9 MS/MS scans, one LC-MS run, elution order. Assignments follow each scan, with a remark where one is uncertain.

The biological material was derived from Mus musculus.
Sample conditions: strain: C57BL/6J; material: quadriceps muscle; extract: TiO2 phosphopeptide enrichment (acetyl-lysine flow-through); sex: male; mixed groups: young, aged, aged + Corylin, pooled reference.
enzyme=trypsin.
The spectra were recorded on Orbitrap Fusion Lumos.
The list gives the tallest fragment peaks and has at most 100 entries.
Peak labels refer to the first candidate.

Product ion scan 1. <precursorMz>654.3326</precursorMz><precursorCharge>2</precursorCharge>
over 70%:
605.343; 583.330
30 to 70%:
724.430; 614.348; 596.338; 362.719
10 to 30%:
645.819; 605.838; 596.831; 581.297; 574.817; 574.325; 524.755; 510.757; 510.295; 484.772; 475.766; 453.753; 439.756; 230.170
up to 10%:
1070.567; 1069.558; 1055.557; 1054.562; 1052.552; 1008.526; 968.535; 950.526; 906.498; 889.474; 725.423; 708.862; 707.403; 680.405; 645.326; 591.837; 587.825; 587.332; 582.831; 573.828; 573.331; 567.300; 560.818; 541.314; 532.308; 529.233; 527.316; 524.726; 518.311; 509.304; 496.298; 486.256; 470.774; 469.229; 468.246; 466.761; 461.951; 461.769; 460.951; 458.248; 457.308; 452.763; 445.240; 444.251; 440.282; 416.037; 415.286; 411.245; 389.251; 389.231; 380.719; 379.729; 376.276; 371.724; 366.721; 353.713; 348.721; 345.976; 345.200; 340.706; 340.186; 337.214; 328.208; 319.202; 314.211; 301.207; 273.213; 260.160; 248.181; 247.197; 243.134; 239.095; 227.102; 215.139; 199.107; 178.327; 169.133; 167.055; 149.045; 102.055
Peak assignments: nothing assigned
Sequence: none found

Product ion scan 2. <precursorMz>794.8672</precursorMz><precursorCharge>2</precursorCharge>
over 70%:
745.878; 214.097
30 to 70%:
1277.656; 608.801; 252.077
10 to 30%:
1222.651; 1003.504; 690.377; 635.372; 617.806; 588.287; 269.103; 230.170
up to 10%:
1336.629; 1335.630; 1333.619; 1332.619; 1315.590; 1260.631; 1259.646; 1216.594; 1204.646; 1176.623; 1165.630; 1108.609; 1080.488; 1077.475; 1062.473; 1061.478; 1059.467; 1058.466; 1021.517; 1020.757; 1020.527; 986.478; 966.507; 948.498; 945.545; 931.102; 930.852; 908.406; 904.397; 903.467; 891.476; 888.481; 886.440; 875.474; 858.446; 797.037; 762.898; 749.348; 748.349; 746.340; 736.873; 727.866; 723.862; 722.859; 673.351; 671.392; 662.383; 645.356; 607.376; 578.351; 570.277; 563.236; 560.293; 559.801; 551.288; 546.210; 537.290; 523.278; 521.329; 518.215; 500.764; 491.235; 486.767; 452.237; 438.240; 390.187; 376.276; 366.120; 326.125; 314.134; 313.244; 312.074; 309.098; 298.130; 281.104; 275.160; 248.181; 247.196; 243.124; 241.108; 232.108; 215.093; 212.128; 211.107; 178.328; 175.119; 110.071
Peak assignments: nothing assigned
Sequence: none found

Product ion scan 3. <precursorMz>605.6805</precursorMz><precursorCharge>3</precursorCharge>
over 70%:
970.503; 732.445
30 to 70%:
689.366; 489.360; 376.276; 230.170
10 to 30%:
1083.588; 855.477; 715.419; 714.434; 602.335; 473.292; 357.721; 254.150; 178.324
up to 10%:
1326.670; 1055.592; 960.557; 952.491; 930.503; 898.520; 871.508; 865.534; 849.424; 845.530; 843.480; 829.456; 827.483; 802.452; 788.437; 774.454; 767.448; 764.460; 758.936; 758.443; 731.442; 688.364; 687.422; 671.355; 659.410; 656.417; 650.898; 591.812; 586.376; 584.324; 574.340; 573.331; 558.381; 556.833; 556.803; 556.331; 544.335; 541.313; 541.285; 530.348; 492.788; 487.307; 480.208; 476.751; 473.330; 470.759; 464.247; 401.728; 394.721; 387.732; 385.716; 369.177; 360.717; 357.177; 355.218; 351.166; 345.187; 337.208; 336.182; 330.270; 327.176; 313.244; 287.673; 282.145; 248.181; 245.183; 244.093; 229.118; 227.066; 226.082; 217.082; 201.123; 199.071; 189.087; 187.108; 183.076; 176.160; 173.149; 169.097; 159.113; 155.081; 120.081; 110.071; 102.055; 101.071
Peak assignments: nothing assigned
Sequence: none found

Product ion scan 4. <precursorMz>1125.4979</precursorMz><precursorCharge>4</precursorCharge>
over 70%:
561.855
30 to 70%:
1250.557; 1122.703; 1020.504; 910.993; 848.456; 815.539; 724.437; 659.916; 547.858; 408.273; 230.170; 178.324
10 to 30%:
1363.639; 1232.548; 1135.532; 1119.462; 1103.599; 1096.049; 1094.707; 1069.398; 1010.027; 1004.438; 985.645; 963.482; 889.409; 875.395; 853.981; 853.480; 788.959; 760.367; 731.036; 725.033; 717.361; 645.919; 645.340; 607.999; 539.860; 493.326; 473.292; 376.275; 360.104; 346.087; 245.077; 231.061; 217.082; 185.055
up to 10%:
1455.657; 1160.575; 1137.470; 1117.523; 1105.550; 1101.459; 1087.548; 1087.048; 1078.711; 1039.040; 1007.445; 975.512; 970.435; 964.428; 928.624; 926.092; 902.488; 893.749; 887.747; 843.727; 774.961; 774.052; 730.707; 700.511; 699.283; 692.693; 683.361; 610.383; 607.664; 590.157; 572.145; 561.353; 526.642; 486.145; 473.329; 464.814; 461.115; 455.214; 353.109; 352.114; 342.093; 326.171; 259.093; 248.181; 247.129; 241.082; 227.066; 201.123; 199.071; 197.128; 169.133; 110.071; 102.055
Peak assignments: nothing assigned
Sequence: no peptide assigned

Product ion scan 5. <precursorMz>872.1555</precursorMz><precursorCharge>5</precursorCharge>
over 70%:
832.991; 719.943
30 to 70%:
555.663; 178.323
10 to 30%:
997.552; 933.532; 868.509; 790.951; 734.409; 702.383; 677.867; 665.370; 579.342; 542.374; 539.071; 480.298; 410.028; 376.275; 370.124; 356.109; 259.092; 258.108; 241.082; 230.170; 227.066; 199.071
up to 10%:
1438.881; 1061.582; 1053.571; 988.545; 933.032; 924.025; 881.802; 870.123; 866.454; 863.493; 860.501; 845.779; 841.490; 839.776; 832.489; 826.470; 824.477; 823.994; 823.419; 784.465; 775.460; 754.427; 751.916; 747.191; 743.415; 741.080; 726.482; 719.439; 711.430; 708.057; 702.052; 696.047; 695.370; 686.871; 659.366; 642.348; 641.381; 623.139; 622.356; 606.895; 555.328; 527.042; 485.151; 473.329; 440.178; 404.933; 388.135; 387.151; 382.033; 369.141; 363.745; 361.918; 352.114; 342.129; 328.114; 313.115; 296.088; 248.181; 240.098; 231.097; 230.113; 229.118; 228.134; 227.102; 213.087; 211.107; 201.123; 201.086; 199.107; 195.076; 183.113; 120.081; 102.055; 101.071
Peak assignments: nothing assigned
Sequence: none found

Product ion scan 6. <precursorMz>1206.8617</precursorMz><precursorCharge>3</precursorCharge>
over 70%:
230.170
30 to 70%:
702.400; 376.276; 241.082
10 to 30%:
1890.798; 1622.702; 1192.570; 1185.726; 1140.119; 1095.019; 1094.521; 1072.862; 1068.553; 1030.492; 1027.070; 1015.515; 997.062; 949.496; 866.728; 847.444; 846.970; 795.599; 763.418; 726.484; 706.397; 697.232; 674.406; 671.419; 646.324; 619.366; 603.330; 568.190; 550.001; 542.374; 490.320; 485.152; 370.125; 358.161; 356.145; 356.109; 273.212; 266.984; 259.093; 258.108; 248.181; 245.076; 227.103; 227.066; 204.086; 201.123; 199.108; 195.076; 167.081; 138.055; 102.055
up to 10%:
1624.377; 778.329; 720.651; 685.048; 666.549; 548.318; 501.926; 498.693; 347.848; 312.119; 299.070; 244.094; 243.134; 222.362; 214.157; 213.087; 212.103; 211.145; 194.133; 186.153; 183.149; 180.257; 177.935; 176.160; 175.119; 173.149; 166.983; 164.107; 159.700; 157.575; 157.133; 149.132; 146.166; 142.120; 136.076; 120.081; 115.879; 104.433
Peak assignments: nothing assigned
Sequence: unknown

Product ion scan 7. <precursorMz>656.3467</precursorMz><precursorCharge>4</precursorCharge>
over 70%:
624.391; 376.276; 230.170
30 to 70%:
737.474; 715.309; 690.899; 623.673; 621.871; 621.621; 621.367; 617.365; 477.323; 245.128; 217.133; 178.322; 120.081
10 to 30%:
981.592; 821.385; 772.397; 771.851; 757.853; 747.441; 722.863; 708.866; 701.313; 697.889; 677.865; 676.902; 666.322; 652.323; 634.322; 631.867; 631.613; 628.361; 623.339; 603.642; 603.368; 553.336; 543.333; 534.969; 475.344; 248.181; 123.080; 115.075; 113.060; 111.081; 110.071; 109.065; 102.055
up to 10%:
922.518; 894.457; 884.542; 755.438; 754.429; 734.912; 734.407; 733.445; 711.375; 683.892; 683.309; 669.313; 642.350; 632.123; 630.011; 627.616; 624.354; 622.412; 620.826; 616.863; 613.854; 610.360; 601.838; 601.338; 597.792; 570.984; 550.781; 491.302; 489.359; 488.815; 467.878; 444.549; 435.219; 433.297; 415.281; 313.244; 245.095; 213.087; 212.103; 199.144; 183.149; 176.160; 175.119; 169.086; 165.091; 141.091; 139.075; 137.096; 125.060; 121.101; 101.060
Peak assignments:
  376.276 y1 +K[TMT6plex]
  477.323 y2 +T
  624.391 y3 +F
  737.474 y4 +I
  884.542 y5 +F
  981.592 y6 +P
  491.302 y6^2+
  715.309 b11^2+
  771.851 b12^2+ +L
  821.385 b13^2+ +V
  597.792 b10-H3PO4^2+
  666.322 b11-H3PO4^2+
  722.863 b12-H3PO4^2+
  772.397 b13-H3PO4^2+
  894.457 b15-H3PO4^2+
  102.055 immonium E
  110.071 immonium H
  120.081 immonium F
  230.170 cleaved tag
Sequence: [TMT6plex]-GPSS[Phospho]EAM[Oxidation]HLGHLVPFIFTK[TMT6plex], possible, 50%; alternatively [TMT6plex]-GPS[Phospho]SEAM[Oxidation]HLGHLVPFIFTK[TMT6plex], possible, 45%
These differ only in where the modification sits.
Protein: Tryptophan--tRNA ligase, cytoplasmic (Wars1, P32921)
Organism: Mus musculus

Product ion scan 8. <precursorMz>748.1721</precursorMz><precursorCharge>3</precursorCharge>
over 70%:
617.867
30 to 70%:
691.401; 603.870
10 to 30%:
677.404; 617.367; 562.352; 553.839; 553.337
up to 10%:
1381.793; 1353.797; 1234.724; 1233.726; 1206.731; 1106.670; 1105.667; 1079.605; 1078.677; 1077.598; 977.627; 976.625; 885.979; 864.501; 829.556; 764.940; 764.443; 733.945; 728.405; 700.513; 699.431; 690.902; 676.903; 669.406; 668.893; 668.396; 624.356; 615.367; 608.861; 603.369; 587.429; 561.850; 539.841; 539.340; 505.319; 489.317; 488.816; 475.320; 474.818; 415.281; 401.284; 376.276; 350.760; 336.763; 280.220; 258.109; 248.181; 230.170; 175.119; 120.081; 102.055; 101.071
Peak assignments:
  376.276 y1 +K[TMT6plex]
  587.429 b1 +[TMT6plex]-K[TMT6plex]
  700.513 b2 +I
  350.760 b2^2+
  101.071 immonium Q
  102.055 immonium E
  230.170 cleaved tag
Sequence: [TMT6plex]-K[TMT6plex]IK[TMT6plex]ENIQVILK[TMT6plex], unlikely, 30%

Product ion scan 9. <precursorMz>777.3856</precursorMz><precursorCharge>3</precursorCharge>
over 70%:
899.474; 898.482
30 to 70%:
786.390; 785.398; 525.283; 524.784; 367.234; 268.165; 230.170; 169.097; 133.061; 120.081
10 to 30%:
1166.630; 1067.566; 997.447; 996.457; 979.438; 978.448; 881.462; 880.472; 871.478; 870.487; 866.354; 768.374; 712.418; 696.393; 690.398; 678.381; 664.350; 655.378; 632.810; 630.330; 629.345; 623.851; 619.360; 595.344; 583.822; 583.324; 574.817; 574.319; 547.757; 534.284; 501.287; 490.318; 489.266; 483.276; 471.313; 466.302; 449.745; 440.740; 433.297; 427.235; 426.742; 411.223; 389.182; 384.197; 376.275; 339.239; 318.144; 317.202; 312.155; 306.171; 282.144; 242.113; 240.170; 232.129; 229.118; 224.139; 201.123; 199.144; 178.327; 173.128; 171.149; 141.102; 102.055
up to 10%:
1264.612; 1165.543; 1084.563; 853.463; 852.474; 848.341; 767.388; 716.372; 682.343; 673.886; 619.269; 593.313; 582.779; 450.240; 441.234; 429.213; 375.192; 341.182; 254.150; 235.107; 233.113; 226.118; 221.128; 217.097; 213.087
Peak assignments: nothing assigned
Sequence: no reliable match